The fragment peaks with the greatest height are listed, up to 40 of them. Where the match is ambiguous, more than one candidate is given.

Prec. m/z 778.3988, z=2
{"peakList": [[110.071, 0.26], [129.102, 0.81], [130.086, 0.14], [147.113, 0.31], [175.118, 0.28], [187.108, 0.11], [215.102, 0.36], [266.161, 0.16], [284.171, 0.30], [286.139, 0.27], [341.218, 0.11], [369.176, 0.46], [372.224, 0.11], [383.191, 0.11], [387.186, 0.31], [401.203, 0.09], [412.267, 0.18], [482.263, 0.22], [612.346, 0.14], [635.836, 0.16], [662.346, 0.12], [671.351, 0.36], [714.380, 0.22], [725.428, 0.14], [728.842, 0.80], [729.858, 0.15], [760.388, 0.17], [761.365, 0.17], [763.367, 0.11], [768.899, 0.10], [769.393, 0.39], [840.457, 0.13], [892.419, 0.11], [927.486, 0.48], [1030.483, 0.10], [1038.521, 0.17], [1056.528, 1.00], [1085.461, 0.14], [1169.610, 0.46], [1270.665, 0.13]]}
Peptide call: VDATIESDLAEKHK
Probability: 99%
PTMs: none
Precursor neutral mass: 1554.783 Da
Peak assignments:
m/z 1056.528: y9
m/z 129.102: y1-H2O
m/z 927.486: y8
m/z 369.176: b4-H2O
m/z 1169.610: y10
m/z 769.393: p-H2O²⁺
m/z 671.351: y12²⁺
m/z 215.102: b2
m/z 387.186: b4
m/z 147.113: y1
m/z 284.171: y2
m/z 286.139: b3
m/z 110.071: immonium H
m/z 482.263: b5-H2O
m/z 412.267: y3
m/z 1038.521: y9-H2O
m/z 635.836: y11²⁺
m/z 266.161: y2-H2O
m/z 612.346: y5
m/z 725.428: y6
m/z 130.086: y1-NH3
m/z 1270.665: y11
m/z 840.457: y7
m/z 662.346: y12-H2O²⁺
m/z 187.108: a2
m/z 401.203: internal DATI

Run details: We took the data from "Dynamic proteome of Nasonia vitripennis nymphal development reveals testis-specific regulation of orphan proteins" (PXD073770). Sample origin: Nasonia vitripennis. Proteolysis was carried out with trypsin. The instrument was Q Exactive HF.